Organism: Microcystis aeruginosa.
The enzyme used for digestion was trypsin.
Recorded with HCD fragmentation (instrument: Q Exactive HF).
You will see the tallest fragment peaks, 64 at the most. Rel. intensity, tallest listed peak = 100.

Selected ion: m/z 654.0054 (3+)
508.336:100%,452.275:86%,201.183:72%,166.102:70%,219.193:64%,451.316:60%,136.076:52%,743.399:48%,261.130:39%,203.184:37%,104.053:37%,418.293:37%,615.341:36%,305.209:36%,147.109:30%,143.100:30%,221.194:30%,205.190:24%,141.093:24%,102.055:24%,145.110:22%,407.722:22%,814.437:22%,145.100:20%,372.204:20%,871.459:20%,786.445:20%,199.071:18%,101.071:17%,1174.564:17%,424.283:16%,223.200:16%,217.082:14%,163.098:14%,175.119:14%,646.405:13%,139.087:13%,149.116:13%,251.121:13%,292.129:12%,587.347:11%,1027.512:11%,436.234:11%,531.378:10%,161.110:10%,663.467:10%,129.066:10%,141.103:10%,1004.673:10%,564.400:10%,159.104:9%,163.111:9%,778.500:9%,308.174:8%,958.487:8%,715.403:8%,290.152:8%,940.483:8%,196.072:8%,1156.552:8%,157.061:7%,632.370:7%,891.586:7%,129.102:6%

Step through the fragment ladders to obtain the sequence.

The precursor at m/z 654.0054 with charge 3+ has a neutral mass of 1958.994 Da.

y series (read from the C-terminus; start 19.018, water plus a proton):
y1 451.316: +432.298 = K(+304.21)
y2 508.336: +57.020 = G
y4 786.445: +278.109 = a gap, perhaps D + Y, or F + M
Mass difference, last y ion to MH+: 1173.56 = an unresolved gap

b ladder, starting at 1.007 for a proton, read from the N-terminus:
b1 452.275: +451.268 = F with the terminal +304.21
b2 615.341: +163.066 = Y
b3 743.399: +128.058 = Q
b4 814.437: +71.038 = A
b5 871.459: +57.022 = G
b6 958.487: +87.028 = S
b8 1174.564: +216.077 = a gap, perhaps D + T, or E + S

Combined: [+304.2054]-FYQAGS[216.077 Da][278.109 Da]GK[+304.2054]. These steps give only the mass of each gap.

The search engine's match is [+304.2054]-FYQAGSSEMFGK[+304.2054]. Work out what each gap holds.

SE weighs 216.075, for the gap of 216.077.
MF weighs 278.109, for the gap of 278.109.
Whole peptide: calculated 1959.002 Da, measured 1958.994.

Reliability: near certain
Peaks accounted for: 451.316 [y1], 508.336 [y2], 786.445 [y4], 452.275 [b1], 615.341 [b2], 743.399 [b3], 814.437 [b4], 871.459 [b5], 958.487 [b6], 1174.564 [b8], 940.483 [b6-H2O], 1027.512 [b7-H2O], 1156.552 [b8-H2O], 424.283 [a1], 587.347 [a2], 715.403 [a3], 101.071 [Q immonium], 102.055 [E immonium], 104.053 [M immonium], 136.076 [Y immonium], 305.209 [tag ion]